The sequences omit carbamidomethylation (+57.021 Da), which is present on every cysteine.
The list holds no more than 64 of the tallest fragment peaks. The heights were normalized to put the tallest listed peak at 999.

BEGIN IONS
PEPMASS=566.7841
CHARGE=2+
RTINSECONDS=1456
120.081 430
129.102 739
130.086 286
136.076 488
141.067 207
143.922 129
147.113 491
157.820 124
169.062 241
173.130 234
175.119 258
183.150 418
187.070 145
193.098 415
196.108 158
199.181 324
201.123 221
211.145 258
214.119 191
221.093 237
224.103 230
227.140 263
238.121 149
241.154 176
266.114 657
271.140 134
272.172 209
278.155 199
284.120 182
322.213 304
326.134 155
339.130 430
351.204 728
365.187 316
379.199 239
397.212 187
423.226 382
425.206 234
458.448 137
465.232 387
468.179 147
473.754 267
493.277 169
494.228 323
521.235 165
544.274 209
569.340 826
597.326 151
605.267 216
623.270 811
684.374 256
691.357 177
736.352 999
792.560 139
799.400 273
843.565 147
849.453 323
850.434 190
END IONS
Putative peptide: EGPLIEESMK
Reliability: 99%
Modified residues: none
Molecular formula: C48H81N11O18S
Theoretical neutral mass: 1131.5482 Da
Mass error: +4.8 ppm
Bonds covered: 8 of 9
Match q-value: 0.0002
Observed mass: 1131.554 Da
Order not shown by the fragments: E1-G2
Annotation:
129.102 → y1-H2O
130.086 → y1-NH3
147.113 → y1
169.062 → b2-H2O
187.070 → b2
266.114 → b3-H2O
278.155 → y2
284.120 → b3
365.187 → y3
379.199 → b4-H2O
397.212 → b4
465.232 → y8-NH3++
473.754 → y8++
494.228 → y4
605.267 → y5-H2O
623.270 → y5
736.352 → y6
849.453 → y7

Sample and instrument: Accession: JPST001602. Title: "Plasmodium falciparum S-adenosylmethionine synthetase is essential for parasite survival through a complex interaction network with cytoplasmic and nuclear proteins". Experimental condition: organism: Plasmodium falciparum; strain: NF54; extract: streptavidin pull-down of biotinylated proteins; method: nanoLC-MS/MS Orbitrap Exploris 480 DDA positive mode. Proteins were proteolysed with trypsin. Fragmentation was carried out by HCD.